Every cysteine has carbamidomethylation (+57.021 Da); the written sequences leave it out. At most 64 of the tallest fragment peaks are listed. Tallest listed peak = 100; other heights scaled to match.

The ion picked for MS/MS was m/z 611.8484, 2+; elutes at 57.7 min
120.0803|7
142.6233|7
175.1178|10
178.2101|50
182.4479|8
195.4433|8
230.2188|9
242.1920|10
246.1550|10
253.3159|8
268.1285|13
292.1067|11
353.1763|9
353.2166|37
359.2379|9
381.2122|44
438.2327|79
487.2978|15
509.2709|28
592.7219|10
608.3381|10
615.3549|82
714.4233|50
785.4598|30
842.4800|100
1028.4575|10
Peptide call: LN[-17.0265]GLGAVQQIAR
Confidence: 70%
Alternatives: none
Observed mass: 1221.682 Da
Annotated peaks:
175.12 → y1
246.16 → y2
359.24 → y3
487.30 → y4
615.35 → y5
714.42 → y6
785.46 → y7
842.48 → y8
268.13 → b3
381.21 → b4
438.23 → b5
509.27 → b6
608.34 → b7
353.22 → a4

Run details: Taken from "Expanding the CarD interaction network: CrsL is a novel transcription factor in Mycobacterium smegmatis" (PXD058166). The sample under study is from Mycolicibacterium smegmatis. Conditions of this sample: material: cells; genotype: wild type (untagged); time: stationary phase (24 h); medium: Middlebrook 7H9 with 0.2% glycerol and 0.05% Tween 80; extract: anti-FLAG immunoprecipitation eluate. Digestion enzyme: trypsin. Acquisition details: instrument Orbitrap Fusion Lumos, fragmentation HCD.